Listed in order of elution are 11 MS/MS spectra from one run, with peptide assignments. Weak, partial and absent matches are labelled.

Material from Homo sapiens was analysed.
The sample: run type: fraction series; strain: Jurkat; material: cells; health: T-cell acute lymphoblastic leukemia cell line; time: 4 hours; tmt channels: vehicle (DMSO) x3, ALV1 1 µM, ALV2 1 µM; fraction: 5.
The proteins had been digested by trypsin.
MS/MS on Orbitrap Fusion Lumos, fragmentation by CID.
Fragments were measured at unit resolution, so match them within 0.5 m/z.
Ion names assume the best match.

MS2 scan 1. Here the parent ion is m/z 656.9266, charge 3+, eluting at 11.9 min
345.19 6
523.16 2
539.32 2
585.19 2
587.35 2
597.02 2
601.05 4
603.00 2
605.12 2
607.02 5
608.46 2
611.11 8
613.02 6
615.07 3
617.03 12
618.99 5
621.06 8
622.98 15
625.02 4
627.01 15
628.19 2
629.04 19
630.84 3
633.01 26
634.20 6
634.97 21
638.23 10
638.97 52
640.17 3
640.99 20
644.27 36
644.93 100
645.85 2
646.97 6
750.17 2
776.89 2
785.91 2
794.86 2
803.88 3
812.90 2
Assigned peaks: none
Proposed peptide: no reliable match

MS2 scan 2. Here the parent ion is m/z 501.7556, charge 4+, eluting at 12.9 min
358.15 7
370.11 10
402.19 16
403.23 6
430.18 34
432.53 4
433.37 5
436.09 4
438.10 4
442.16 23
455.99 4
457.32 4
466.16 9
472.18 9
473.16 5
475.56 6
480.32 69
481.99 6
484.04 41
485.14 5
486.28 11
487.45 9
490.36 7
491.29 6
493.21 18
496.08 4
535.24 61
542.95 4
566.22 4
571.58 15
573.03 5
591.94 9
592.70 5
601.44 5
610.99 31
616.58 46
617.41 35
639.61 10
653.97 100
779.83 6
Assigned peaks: none
Proposed peptide: no reliable match

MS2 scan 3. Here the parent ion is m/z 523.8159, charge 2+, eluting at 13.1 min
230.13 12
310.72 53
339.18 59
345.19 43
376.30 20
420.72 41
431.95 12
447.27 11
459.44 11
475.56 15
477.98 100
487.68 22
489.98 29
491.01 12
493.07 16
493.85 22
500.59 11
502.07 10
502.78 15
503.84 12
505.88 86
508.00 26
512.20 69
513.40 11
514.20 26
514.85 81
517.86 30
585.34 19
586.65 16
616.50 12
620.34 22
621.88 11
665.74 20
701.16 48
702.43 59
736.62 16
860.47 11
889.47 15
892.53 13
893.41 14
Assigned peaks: none
Proposed peptide: no reliable match

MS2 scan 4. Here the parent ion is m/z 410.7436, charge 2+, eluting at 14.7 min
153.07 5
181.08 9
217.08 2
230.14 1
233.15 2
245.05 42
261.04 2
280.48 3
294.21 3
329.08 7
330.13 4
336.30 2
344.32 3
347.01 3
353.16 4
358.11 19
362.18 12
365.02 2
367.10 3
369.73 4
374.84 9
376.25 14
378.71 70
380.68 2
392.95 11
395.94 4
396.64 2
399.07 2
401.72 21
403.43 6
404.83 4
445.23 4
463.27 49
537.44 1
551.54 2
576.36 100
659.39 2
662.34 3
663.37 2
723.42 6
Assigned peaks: none
Proposed peptide: none found

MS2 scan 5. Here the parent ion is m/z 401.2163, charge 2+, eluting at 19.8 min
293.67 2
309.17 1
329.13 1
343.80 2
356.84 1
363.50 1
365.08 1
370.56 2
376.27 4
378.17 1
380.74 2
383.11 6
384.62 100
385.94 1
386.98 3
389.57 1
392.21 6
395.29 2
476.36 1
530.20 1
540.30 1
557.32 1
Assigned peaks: none
Proposed peptide: unassigned

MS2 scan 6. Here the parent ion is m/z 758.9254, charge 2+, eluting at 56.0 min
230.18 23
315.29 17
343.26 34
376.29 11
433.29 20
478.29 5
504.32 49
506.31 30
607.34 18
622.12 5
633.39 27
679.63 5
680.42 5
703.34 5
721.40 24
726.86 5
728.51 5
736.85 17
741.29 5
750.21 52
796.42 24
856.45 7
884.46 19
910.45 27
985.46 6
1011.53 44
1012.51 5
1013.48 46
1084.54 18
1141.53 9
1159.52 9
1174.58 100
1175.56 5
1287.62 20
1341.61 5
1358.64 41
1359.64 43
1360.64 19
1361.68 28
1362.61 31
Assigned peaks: none
Proposed peptide: no peptide assigned

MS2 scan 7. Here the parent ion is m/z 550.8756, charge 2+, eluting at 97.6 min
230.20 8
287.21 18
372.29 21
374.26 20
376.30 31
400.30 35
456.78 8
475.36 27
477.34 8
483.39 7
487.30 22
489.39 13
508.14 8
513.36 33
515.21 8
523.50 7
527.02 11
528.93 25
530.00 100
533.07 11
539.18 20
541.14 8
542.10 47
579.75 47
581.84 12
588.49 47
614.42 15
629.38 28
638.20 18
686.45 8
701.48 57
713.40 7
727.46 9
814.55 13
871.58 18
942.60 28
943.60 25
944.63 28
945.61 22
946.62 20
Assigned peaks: none
Proposed peptide: unidentified

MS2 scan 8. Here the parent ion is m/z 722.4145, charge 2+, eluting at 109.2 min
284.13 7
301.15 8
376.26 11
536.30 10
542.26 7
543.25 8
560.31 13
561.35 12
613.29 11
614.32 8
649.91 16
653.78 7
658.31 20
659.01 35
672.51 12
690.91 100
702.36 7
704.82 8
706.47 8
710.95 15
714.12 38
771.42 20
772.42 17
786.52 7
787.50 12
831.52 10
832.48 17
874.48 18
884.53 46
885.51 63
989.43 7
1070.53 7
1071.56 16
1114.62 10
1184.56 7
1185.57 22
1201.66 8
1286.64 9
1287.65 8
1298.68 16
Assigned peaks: y5 613.29 | b1 301.15 | b3 542.26 | b6 831.52 | y8-NH3 885.51 | a5 702.36
Proposed peptide: (tmt)-AQLTSTQGPRR - tentative

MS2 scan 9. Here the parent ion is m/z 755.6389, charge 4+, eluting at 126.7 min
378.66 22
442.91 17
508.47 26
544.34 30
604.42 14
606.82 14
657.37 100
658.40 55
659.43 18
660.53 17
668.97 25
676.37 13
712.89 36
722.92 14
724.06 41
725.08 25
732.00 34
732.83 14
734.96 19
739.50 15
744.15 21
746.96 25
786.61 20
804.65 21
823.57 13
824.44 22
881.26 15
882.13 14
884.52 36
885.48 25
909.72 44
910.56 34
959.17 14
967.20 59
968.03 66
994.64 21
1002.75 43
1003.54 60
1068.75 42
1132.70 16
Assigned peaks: none
Proposed peptide: unassigned

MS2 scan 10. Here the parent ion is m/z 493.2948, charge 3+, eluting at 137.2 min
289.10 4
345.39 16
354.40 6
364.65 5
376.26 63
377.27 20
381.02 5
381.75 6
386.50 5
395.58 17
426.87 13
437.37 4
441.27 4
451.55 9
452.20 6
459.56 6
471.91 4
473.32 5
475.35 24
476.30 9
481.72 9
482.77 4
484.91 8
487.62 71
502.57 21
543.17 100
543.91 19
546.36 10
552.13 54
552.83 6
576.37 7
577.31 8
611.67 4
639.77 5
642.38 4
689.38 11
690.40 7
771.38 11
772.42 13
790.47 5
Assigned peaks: y1 376.26 | y3 576.37 | y4++ 354.40 | b4 642.38 | b5 771.38 | b6++ 451.55 | b7++ 502.57 | b8++ 552.13 | y4-H2O++ 345.39 | b8-H2O++ 543.17 | y2 or y6++ 475.35 | prec-H2O+++ 487.62 | y1 M+1 377.27
Proposed peptide: (tmt)-ADILEMTVK(tmt) - fair

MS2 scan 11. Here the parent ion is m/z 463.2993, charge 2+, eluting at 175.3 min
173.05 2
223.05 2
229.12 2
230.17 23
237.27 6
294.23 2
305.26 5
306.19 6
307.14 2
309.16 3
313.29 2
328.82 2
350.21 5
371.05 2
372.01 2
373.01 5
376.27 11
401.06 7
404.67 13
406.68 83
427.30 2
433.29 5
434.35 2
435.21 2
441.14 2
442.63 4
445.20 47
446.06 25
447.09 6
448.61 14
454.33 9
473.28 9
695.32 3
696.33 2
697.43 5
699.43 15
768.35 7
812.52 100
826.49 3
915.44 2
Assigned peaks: none
Proposed peptide: unidentified